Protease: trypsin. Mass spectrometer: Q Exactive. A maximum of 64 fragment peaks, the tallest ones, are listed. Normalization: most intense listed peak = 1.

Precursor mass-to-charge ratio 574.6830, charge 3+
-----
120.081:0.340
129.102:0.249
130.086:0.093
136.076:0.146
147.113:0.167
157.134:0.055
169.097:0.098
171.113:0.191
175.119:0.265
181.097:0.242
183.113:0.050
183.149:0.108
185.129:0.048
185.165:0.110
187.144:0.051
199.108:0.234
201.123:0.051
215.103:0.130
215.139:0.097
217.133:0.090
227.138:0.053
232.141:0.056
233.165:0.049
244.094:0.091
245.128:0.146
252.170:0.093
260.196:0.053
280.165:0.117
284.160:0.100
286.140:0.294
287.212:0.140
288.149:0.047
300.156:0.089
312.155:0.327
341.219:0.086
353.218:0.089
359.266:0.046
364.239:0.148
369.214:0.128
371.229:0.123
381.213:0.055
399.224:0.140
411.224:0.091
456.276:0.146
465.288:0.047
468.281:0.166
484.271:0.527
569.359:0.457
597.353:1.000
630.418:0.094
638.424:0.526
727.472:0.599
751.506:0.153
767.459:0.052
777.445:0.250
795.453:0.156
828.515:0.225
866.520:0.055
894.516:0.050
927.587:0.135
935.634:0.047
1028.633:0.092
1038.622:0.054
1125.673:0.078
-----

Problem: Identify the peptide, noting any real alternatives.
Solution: RMPVIPTVTPTGLVLK
How sure: very strong
Lower-ranked matches: n/a

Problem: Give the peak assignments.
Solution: y1 = 147.113, y2 = 260.196, y3 = 359.266, y6 = 630.418, y7 = 727.472, y7^2 = 364.239, y8 = 828.515, y9 = 927.587, y10 = 1028.633, b2 = 288.149, b4 = 484.271, b5 = 597.353, b7 = 795.453, b8 = 894.516, y1-H2O = 129.102, y1-NH3 = 130.086, b7-H2O = 777.445, a4 = 456.276, a5 = 569.359, a7 = 767.459, internal-TPT = 300.156, internal-PTGL = 369.214, internal-TGLV = 371.229, internal-PTVT = 399.224, internal-PTGLV = 468.281

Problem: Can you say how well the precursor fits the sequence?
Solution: The expected m/z is 574.6831, making the error -0.1 ppm.

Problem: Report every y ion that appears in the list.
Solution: y1, y2, y3, y6, y7, y8, y9 and y10.

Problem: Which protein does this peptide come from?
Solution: Iron-chelator utilization protein (MXAN_3639, Q1D697), residues 65 to 80.